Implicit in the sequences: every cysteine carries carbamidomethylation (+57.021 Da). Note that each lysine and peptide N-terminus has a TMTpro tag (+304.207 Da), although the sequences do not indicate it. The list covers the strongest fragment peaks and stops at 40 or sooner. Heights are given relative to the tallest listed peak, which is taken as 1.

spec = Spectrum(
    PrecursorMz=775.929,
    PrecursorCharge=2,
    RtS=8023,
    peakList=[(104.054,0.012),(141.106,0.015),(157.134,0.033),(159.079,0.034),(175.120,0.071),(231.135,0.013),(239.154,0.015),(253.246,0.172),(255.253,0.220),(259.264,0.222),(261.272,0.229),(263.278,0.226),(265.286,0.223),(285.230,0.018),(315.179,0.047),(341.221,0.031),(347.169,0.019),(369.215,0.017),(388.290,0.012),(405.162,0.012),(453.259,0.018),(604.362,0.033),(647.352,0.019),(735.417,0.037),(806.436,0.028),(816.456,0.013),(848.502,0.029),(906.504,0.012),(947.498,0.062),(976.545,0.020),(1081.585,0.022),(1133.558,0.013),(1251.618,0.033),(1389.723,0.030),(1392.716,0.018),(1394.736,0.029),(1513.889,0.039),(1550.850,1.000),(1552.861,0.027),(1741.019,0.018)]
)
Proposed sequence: LADMAVALESAR
Confidence in the match: fairly confident
Mods: only the fixed ones
Organism: Cricetulus griseus
Observed mass: 1549.843 Da
Fragment annotation: immonium M (104.054), y1 (175.120), y3-H2O (315.179), b3 (604.362), b5 (806.436), y8 (816.456), y9 (947.498), b7 (976.545), y11 (1133.558), precursor (1550.850)

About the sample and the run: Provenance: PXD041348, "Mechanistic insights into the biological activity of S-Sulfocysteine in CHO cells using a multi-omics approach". Sample organism: Cricetulus griseus. Experimental condition: run type: fraction series; strain: CHO-K1 GS; material: cells; extract: tryptic peptides, high pH reversed-phase fraction; fraction: fraction 3. Digestion of the proteins employed trypsin. The data come from timsTOF Pro.